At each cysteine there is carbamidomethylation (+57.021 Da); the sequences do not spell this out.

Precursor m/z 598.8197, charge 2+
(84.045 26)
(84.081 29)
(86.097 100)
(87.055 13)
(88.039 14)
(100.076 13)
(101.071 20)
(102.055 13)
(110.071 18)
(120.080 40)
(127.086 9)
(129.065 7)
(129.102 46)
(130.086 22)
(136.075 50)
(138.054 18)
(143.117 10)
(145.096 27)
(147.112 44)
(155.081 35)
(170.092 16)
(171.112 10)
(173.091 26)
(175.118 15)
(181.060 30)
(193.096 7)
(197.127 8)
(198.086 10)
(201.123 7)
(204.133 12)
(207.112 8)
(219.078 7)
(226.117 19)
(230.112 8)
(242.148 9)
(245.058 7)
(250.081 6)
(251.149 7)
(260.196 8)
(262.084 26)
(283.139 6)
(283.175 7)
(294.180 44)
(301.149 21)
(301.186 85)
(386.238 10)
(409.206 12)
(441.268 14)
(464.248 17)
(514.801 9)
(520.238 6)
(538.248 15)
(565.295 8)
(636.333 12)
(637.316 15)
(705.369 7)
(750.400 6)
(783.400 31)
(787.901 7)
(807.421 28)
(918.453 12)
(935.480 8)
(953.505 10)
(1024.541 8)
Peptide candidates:
#1 ATAGIFATYPGK | 99%
Modified residues: none
Formula: C56H85N13O16
Precursor error: +0.9 ppm
Backbone bonds with an ion: 10 of 11
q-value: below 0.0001
Stretches of unproven order: A1-T2
Peak identities:
mz,ion
84.081,imm. K-NH3
86.097,imm. L/I
101.071,int. AG-CO
120.080,imm. F
129.065,int. AG
129.102,y1-H2O
130.086,y1-NH3
136.075,imm. Y
143.117,int. GI-CO
145.096,a2
147.112,y1
155.081,b2-H2O
171.112,int. GI
173.091,b2
204.133,y2
226.117,b3-H2O
230.112,int. TAG
242.148,int. AGI
283.139,b4-H2O
283.175,y3-H2O
301.149,b4
301.186,y3
464.248,y4
565.295,y5
636.333,y6
783.400,y7
953.505,y9
1024.541,y10
Another precursor seems to contribute: NM(+15.99)QGLVEDFK [z=2] - b2 262.084, y2 294.180, y3 409.206, y4 538.248, y5 637.316, y6 750.400, y7 807.421, y8 935.480

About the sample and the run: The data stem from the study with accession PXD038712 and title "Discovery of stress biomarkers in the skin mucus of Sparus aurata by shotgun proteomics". Taxonomy: Sparus aurata. The sample: material: skin mucus; treatment: hypoxia. The digesting enzyme was trypsin. Instrument | Q Exactive.